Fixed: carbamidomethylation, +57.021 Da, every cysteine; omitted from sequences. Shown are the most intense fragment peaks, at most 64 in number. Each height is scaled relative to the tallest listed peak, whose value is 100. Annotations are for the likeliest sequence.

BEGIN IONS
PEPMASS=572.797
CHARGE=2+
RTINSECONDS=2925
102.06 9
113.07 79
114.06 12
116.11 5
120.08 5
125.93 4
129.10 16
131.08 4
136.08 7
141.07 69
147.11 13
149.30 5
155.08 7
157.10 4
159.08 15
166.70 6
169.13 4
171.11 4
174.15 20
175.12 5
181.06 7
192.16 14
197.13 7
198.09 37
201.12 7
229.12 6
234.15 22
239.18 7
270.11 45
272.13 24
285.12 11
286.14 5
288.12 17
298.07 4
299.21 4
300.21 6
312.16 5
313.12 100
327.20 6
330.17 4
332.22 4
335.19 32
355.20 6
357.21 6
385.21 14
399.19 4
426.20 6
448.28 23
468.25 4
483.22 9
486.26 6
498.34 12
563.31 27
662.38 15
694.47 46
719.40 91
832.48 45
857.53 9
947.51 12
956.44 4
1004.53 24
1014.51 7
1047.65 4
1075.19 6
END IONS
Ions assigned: y1 = 147.11, y2 = 234.15, y3 = 335.19, y4 = 448.28, y5 = 563.31, y6 = 662.38, y7 = 719.40, y8 = 832.48, y9 = 947.51, y10 = 1004.53, b1 = 141.07, b2 = 198.09, b3 = 313.12, b4 = 426.20, b5 = 483.22, y1-H2O = 129.10, a1 = 113.07, a3 = 285.12, internal-GV = 157.10, internal-LG = 171.11, internal-DL-CO = 201.12, internal-DL = 229.12, internal-GVD = 272.13, internal-GDL = 286.14, internal-DLT-H2O = 312.16, internal-DLT = 330.17, internal-DLGV = 385.21
Peptide call: [Carbamyl]-PGDLGVDLTSK
Conf.: firm
Modified residues: carbamylation on the N-terminus
Elemental formula: C48H81N13O19
Share of listed intensity explained: 67%
Backbone bonds with an ion: 10 of 10
From protein: Electron transfer flavoprotein subunit beta (ETFB, P38117)
Protein positions: 211-221

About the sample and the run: The material is from Homo sapiens. The protease here was trypsin. Ions fragmented via HCD.